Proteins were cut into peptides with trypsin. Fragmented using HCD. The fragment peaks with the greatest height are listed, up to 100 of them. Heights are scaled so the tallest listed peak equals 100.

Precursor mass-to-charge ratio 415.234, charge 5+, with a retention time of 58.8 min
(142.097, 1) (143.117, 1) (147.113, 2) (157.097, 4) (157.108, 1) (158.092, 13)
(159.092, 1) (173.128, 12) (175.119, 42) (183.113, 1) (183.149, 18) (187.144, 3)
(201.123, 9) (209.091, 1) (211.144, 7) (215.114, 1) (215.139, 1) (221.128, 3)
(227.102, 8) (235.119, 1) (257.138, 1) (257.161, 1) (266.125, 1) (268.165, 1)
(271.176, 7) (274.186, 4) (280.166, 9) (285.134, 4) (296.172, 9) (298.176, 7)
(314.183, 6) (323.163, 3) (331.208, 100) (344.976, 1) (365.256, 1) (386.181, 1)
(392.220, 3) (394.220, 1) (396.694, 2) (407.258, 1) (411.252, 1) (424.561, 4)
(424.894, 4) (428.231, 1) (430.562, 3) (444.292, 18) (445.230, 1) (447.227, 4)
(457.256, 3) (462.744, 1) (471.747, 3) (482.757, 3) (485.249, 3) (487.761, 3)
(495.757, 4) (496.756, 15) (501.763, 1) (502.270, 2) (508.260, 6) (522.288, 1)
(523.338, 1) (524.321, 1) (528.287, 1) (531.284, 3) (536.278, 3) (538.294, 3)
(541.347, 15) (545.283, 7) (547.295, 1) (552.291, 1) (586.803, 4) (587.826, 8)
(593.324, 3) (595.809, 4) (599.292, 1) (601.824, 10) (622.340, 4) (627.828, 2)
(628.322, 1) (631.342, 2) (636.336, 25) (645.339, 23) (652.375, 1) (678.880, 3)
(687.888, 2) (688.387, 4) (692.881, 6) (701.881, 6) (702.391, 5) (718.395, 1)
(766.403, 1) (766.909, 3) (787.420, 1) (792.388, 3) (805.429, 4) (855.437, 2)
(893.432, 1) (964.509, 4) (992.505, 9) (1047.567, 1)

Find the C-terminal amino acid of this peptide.
Arginine, R.

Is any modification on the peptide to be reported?
Negative.

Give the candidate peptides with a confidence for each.
VTFHNKGAHPLSIEPIGVR, confident, 99%

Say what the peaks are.
157.097 (int GV); 157.108 (y(1)-H2O); 158.092 (y(1)-NH3); 173.128 (a(2)); 175.119 (y(1)); 183.113 (b(2)-H2O); 183.149 (int PL-CO); 201.123 (b(2)); 209.091 (int EP-H2O); 211.144 (int PL); 227.102 (int EP); 235.119 (int HP); 257.138 (int FH-CO); 257.161 (y(2)-NH3); 266.125 (int GAH); 268.165 (int PIG); 271.176 (y(5) 2+); 274.186 (y(2)); 280.166 (int PLS-H2O); 285.134 (int FH); 298.176 (int PLS); 314.183 (y(3)-NH3); 331.208 (y(3)); 386.181 (int TFH); 394.220 (int KGAH); 428.231 (b(8) 2+); 430.562 (b(12) 3+); 444.292 (y(4)); 457.256 (a(4)); 485.249 (b(4)); 496.756 (b(9) 2+); 524.321 (y(5)-NH3); 536.278 (b(10)-H2O 2+); 541.347 (y(5)); 545.283 (b(10) 2+); 599.292 (b(5)); 601.824 (b(11) 2+); 636.336 (b(12)-H2O 2+); 645.339 (b(12) 2+); 652.375 (y(6)-H2O); 692.881 (b(13)-H2O 2+); 701.881 (b(13) 2+); 766.403 (b(14) 2+); 964.509 (a(9)); 992.505 (b(9))

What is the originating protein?
Ceruloplasmin (CP, F6PQ46), residues 462 to 480.

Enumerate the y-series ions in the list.
y1, y2, y3, y4 and y5.

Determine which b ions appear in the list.
b2, b4, b5, b8, b9, b10, b11, b12, b13 and b14.